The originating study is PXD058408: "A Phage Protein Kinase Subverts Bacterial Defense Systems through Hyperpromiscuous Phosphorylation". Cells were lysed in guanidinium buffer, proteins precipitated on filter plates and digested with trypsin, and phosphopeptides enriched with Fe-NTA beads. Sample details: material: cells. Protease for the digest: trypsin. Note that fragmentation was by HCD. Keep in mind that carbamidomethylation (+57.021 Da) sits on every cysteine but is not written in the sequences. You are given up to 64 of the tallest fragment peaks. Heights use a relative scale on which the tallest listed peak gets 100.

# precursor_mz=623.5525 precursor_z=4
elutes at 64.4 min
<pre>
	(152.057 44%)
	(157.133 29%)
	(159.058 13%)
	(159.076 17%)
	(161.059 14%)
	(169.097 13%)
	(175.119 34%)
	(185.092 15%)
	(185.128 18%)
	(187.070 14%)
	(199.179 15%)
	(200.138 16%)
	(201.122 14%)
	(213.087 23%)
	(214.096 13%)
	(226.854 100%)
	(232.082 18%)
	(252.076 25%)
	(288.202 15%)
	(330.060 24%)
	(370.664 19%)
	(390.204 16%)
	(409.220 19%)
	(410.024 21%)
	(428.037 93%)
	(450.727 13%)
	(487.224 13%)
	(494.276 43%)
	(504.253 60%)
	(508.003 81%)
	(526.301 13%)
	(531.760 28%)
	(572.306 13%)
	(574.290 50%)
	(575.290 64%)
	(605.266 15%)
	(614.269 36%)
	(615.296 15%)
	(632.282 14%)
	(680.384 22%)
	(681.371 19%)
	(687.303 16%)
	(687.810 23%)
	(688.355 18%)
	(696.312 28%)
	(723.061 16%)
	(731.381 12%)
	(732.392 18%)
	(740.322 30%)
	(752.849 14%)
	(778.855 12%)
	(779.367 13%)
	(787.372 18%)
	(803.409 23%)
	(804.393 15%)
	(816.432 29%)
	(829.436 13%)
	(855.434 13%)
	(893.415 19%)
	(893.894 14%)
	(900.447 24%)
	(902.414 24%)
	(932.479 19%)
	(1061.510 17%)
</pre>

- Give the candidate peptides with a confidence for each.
  QAHEWFQAHQQISPDLANSQR
How sure: near certain
Runners-up: none found

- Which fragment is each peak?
  175.119 [y1], 390.204 [y3], 450.727 [y8^2+], 487.224 [y4-NH3], 504.253 [y4], 575.290 [y5], 632.282 [b10^2+], 687.303 [b11-H2O^2+], 687.810 [b11-NH3^2+], 696.312 [b11^2+], 752.849 [b12^2+], 787.372 [b13-H2O^2+], 803.409 [y7], 893.415 [b15-H2O^2+], 893.894 [b15-NH3^2+], 900.447 [y8], 902.414 [b15^2+]

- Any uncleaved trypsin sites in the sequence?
  None.

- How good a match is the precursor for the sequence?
  m/z calculated: 623.5520. Resulting error: +0.8 ppm.